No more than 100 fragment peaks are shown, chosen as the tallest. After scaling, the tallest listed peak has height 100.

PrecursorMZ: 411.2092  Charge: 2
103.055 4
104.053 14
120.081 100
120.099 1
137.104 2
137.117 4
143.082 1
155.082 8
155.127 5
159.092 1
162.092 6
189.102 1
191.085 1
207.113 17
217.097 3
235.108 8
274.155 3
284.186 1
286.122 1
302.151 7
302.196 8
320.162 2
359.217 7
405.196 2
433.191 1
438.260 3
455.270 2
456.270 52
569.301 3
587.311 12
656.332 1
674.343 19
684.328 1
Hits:
1) FSMPGFK(+8.01) - confident, 99%
Mods: a heavy SILAC label on K7 | Calculated monoisotopic mass: 820.4033 Da | Cleavages seen: 6 of 6 | Protein match: Neuroblast differentiation-associated protein AHNAK (AHNAK, Q09666) | Species: Homo sapiens | Neutral mass: 820.404 Da | Stretches of unproven order: none
Annotated peaks:
155.127,y1
302.196,y2
359.217,y3
456.270,y4
587.311,y5
674.343,y6
235.108,b2
137.117,y1-H2O
284.186,y2-H2O
438.260,y4-H2O
656.332,y6-H2O
217.097,b2-H2O
207.113,a2
155.082,int(PG)
286.122,int(MPG)
302.151,int(PGF)
433.191,int(MPGF)
104.053,immonium M
120.081,immonium F

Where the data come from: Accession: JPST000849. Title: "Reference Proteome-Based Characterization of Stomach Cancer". Species: Homo sapiens. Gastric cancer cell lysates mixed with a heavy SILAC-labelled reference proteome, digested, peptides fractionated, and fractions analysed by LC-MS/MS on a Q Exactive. Experimental condition: strain: MKN-45; material: cells; health: stomach cancer; fraction: fraction 7. The digesting enzyme was trypsin. Setup: Q Exactive, HCD.